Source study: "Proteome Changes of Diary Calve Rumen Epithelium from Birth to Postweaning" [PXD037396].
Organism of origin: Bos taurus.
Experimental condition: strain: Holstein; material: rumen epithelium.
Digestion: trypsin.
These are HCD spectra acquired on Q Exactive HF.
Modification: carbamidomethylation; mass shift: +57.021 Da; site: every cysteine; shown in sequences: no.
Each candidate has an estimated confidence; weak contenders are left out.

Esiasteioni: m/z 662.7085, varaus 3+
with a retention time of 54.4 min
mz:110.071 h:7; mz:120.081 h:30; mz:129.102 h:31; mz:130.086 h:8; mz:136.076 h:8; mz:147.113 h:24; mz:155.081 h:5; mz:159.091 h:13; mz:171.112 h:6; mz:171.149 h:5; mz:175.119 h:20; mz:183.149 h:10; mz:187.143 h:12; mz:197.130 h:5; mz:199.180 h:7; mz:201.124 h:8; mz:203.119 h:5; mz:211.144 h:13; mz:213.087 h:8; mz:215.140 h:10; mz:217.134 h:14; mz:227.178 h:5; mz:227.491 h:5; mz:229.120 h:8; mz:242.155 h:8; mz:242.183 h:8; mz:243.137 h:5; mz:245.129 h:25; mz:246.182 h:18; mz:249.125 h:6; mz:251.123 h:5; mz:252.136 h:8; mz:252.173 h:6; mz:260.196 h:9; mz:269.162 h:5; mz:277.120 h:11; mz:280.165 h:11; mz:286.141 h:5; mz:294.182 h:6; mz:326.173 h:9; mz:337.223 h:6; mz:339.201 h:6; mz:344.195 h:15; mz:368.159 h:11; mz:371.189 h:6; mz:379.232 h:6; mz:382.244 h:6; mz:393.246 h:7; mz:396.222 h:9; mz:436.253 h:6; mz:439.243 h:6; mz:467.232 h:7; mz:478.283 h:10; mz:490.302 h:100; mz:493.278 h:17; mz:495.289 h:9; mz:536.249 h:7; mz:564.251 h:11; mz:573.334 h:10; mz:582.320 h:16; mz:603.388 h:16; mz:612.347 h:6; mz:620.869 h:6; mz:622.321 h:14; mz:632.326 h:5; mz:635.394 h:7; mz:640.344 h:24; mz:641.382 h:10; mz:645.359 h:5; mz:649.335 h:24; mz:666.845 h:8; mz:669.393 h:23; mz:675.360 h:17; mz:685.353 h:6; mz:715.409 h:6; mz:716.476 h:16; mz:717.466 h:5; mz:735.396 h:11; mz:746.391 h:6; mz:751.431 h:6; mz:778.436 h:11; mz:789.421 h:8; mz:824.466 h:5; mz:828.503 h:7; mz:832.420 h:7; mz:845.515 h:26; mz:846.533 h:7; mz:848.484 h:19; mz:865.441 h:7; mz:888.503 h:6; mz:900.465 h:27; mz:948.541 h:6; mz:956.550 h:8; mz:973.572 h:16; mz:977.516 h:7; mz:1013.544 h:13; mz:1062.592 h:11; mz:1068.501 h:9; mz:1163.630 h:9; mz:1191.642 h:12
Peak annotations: y1 at 147.113 | y2 at 246.182 | y3 at 393.246 | y3²⁺ at 197.130 | y4 at 490.302 | y5 at 603.388 | y6 at 716.476 | y7 at 845.515 | y8 at 973.572 | y11²⁺ at 620.869 | y12²⁺ at 669.393 | y15³⁺ at 582.320 | b2 at 242.183 | b5 at 649.335 | b6 at 746.391 | b8 at 900.465 | b9 at 1013.544 | y1-H2O at 129.102 | y1-NH3 at 130.086 | y8-NH3 at 956.550 | y8-H2O²⁺ at 478.283 | y11-NH3²⁺ at 612.347 | int(PPG) at 252.136 | int(PFV) at 344.195 | int(PGLQ) at 396.222 | int(PPGLQ) at 493.278 | int(PPGLQE) at 622.321 | immonium F at 120.081
Suggested sequence: LKEFMPPGLQELIPFVK
Posterior probability: 99%
Modifications: none
Molecular formula: C96H152N20O23S
Theoretical neutral mass: 1985.1060 Da
Precursor error: -1.2 ppm
Bonds covered: 12 of 16
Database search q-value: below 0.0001
Protein's organism: Bos taurus
Precursor neutral mass: 1985.104 Da
Residues whose order the peaks leave open: L1-K2, E3-M5, P7-G8